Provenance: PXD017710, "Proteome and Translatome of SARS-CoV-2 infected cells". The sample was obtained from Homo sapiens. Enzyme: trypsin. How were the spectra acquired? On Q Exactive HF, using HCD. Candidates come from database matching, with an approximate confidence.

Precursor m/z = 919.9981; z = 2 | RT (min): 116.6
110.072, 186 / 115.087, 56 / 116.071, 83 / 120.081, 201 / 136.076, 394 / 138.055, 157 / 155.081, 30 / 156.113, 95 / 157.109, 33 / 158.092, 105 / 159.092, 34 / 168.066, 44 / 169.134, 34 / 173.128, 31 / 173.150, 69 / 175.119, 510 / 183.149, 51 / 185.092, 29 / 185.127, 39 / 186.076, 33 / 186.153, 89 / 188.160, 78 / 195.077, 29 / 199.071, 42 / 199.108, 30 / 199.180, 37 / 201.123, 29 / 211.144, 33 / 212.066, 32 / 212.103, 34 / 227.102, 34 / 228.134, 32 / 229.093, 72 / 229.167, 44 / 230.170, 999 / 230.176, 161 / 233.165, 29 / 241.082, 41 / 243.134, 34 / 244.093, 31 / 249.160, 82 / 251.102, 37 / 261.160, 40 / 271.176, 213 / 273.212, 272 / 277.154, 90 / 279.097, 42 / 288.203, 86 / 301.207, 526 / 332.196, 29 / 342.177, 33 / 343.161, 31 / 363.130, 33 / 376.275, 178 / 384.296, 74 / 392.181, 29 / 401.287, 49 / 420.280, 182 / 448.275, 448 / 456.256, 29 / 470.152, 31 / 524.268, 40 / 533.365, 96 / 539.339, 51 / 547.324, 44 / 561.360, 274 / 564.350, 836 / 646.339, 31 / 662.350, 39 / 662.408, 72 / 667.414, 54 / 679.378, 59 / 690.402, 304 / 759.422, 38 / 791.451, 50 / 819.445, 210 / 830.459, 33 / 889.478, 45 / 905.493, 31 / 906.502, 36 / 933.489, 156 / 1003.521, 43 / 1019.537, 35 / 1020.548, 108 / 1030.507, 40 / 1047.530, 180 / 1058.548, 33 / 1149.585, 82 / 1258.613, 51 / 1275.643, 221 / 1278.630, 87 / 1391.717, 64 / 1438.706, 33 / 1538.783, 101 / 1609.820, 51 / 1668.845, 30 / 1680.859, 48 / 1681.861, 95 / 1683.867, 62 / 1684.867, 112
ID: [+229.1629]-AFLEENNLDYIIR (very strong, 99%)
Molecular formula: C81[13C]4H132N19[15N]O25; Calculated monoisotopic mass: 1837.9777 Da; Matched intensity: 74%; Bonds covered: 12 of 12; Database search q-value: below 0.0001
Ions assigned: 175.119: y1 | 288.203: y2 | 401.287: y3 | 564.350: y4 | 679.378: y5 | 906.502: y7 | 1020.548: y8 | 1149.585: y9 | 1278.630: y10 | 1391.717: y11 | 1538.783: y12 | 301.207: b1 | 448.275: b2 | 561.360: b3 | 690.402: b4 | 819.445: b5 | 933.489: b6 | 1047.530: b7 | 1275.643: b9 | 1438.706: b10 | 157.109: y1-H2O | 158.092: y1-NH3 | 271.176: y2-NH3 | 547.324: y4-NH3 | 662.350: y5-NH3 | 889.478: y7-NH3 | 1003.521: y8-NH3 | 1030.507: b7-NH3 | 1258.613: b9-NH3 | 273.212: a1 | 420.280: a2 | 533.365: a3 | 662.408: a4 | 791.451: a5 | 905.493: a6 | 1019.537: a7 | 228.134: internal-NL | 229.093: internal-NN | 233.165: internal-FL-CO | 243.134: internal-LE | 244.093: internal-EN | 249.160: internal-YI-CO | 251.102: internal-DY-CO | 261.160: internal-FL | 277.154: internal-YI | 279.097: internal-DY | 342.177: internal-NNL | 343.161: internal-NLD | 392.181: internal-LDY | 120.081: F immonium | 136.076: Y immonium | 230.170: whole tag